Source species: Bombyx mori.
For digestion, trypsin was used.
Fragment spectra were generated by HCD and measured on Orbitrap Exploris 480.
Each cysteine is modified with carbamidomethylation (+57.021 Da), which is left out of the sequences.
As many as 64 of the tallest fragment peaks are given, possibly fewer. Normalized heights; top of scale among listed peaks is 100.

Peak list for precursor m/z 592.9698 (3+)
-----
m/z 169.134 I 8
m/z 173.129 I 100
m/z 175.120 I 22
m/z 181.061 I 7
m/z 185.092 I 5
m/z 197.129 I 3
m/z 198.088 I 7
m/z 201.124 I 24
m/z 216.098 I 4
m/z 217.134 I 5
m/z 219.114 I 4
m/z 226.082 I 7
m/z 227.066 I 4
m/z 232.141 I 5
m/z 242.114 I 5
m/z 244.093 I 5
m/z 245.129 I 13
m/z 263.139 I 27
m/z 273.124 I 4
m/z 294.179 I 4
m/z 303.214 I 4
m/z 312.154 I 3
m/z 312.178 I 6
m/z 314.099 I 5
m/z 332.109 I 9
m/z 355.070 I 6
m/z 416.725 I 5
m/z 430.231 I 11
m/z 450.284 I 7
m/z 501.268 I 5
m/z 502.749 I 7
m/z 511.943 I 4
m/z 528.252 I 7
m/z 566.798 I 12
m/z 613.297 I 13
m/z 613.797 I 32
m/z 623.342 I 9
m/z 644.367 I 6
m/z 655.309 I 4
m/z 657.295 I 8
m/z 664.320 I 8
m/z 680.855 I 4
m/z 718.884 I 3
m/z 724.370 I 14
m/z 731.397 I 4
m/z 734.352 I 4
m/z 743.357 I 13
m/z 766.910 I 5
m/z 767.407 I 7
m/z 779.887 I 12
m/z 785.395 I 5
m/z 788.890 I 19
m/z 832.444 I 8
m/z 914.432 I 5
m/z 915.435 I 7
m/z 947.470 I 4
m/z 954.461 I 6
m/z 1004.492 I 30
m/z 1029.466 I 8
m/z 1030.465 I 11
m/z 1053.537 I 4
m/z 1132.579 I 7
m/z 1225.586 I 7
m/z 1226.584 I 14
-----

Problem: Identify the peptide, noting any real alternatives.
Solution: SLESDLKGDTSGHFKR
Assignment confidence: high

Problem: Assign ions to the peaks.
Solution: a2 at 173.129; y1 at 175.120; b2 at 201.124; y3-NH3²⁺ at 217.134; y4²⁺ at 294.179; y2 at 303.214; b3-H2O at 312.154; internal ESD-H2O at 314.099; internal ESD at 332.109; y7²⁺ at 416.725; y3 at 450.284; y9²⁺ at 502.749; y10²⁺ at 566.798; y11²⁺ at 623.342; y5 at 644.367; b13-H2O²⁺ at 655.309; y12²⁺ at 680.855; y13²⁺ at 724.370; y6 at 731.397; y14-H2O²⁺ at 779.887; y14²⁺ at 788.890; y7 at 832.444; y8 at 947.470; y9 at 1004.492; b10-NH3 at 1029.466; y10 at 1132.579

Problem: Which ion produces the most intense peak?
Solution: The peak at m/z 173.129 belongs to a2, i.e. the first 2 residues (SL), charge 1+, minus CO.

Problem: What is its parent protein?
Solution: Annexin (692381, Q9NL61), residues 142 to 157 (not unique: other genes encoding it, 1).